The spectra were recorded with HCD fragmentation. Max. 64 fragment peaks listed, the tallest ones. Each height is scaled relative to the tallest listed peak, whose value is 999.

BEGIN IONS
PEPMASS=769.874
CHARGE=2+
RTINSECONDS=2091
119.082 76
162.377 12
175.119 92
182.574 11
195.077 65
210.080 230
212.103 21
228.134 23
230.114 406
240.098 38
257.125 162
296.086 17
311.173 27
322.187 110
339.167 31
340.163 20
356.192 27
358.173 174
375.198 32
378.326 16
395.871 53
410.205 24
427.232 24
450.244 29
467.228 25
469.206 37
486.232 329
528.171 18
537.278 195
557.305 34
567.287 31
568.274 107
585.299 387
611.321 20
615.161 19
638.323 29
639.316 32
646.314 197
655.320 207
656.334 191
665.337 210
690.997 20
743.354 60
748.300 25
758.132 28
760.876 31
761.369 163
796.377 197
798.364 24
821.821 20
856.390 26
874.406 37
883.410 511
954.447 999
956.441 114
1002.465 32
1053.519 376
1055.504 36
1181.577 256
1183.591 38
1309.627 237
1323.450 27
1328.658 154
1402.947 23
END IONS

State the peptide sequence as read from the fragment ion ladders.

The precursor sits at m/z 769.874 with charge 2+, so the neutral mass is 1537.733 Da.

y ladder, read from the C-terminal end, beginning with water plus a proton (19.018):
y1 175.119: +156.101 = R
y2 322.187: +147.068 = F
y3 450.244: +128.057 = Q
y4 537.278: +87.034 = S
y5 665.337: +128.059 = Q
y6 796.377: +131.040 = M
y7 883.410: +87.033 = S
y8 954.447: +71.037 = A
y9 1053.519: +99.072 = V
y10 1181.577: +128.058 = Q
y11 1309.627: +128.050 = Q
From the end of the y ladder to the whole peptide (MH+): 229.11 = a gap consistent with Q + T

b-ion ladder, read starting at the N-terminus, from a single proton (1.007):
b2 230.114: +229.107 = a gap consistent with Q + T
b3 358.173: +128.059 = Q
b4 486.232: +128.059 = Q
b5 585.299: +99.067 = V
b6 656.334: +71.035 = A
b8 874.406: +218.072 = a gap consistent with A + M(+15.99), or M + S
b9 1002.465: +128.059 = Q

These steps get as far as <gap 229.107>QQVASMQSQFR, leaving the gaps open.

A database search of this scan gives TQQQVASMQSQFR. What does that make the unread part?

TQ accounts for the 229.107 gap (calc. 229.106).
Total: 1537.731 Da calculated, 1537.733 Da from the precursor.

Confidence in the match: 99%
Matched peaks: y8 (954.447) | y7 (883.410) | b2 (230.114) | b5 (585.299) | y9 (1053.519) | b4 (486.232) | y10 (1181.577) | y11 (1309.627) | y5 (665.337) | y11++ (655.320) | y6 (796.377) | y11-H2O++ (646.314) | y4 (537.278) | b6 (656.334) | b3 (358.173) | precursor-NH3++ (761.369) | QQ internal (257.125) | y2 (322.187) | b5-NH3 (568.274) | y1 (175.119) | b8 (874.406) | b4-NH3 (469.206) | a5 (557.305) | b6-NH3 (639.316) | b9 (1002.465) | precursor-H2O++ (760.876) | b5-H2O (567.287) | b6-H2O (638.323) | y3 (450.244) | QQV internal (356.192) | b8-H2O (856.390) | QQVA internal (427.232) | QV internal (228.134) | b2-H2O (212.103) | b3-H2O (340.163)